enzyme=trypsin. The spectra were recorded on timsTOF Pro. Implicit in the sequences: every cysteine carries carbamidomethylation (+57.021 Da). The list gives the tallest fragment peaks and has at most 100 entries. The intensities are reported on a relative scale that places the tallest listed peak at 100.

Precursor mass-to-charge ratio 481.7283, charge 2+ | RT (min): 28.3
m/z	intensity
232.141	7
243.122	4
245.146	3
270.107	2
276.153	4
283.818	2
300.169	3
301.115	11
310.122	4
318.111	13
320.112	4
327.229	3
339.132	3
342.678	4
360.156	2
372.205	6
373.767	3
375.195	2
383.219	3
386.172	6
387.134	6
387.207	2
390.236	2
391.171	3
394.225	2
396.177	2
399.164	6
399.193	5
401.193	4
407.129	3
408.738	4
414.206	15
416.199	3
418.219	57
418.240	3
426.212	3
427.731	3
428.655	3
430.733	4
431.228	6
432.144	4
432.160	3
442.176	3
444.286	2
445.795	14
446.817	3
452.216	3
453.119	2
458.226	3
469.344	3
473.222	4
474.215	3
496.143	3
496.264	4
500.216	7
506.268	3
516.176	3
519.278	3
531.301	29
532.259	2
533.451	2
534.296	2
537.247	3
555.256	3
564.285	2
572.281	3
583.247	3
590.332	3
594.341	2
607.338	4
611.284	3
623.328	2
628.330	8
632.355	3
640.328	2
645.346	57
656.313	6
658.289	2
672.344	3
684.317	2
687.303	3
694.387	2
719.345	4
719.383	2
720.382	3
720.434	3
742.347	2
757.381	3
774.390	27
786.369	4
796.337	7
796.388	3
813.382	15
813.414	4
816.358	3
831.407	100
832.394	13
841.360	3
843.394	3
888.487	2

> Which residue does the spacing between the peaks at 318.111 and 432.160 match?
The distance between the peaks is 114.049, which fits the residue mass of asparagine (N), 114.043.

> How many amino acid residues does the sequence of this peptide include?
Peptide length = 8 residues.

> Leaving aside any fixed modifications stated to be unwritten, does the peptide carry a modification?
None to report.

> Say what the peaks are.
mz,ion
232.141,y2 +GR
418.219,y3 +W
531.301,y4 +L
645.346,y5 +N
774.390,y6 +E
831.407,y7 +G
318.111,b3 +MGE
432.160,b4 +N
401.193,y3-NH3
628.330,y5-NH3
473.222,precursor-NH3^2+
300.169,internal-LW
301.115,internal-GEN

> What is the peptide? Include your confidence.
{"MGENLWGR": 0.99}

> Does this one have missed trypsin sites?
Missed sites: 0.

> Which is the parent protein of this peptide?
Small ribosomal subunit protein uS4 (rpsD, B8H053), residues 15 to 22.

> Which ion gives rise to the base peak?
The peak at m/z 831.407 is y7: the last 7 residues (GENLWGR), charge 1+.